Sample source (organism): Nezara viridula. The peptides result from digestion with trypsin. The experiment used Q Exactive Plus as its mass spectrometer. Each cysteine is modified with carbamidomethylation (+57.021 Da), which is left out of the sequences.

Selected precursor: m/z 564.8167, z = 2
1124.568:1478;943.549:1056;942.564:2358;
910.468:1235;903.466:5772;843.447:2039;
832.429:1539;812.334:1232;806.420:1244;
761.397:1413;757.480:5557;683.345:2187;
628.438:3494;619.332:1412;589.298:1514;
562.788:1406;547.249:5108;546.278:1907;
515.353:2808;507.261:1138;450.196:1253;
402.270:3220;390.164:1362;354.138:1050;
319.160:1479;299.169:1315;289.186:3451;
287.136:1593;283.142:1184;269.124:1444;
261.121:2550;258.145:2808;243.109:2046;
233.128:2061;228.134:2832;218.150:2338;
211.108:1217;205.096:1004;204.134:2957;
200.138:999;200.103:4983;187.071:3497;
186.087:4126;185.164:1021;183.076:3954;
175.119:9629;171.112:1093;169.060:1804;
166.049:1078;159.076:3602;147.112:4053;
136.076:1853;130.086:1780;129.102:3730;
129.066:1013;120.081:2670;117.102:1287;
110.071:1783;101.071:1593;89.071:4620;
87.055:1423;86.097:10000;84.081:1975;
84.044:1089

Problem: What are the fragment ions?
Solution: 84.04 -> imm E-H2O, 84.08 -> imm K-NH3, 86.10 -> imm L/I, 101.07 -> imm Q, 129.10 -> y1-H2O, 130.09 -> y1-NH3, 147.11 -> y1, 159.08 -> a2, 169.06 -> b2-H2O, 187.07 -> b2, 200.14 -> y2-H2O, 218.15 -> y2, 289.19 -> y3, 354.14 -> b4-H2O, 402.27 -> y4, 515.35 -> y5, 628.44 -> y6, 757.48 -> y7, 942.56 -> y9

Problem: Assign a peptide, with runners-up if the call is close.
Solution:
* ADGQELLLAAK 99%

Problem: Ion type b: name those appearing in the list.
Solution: b2.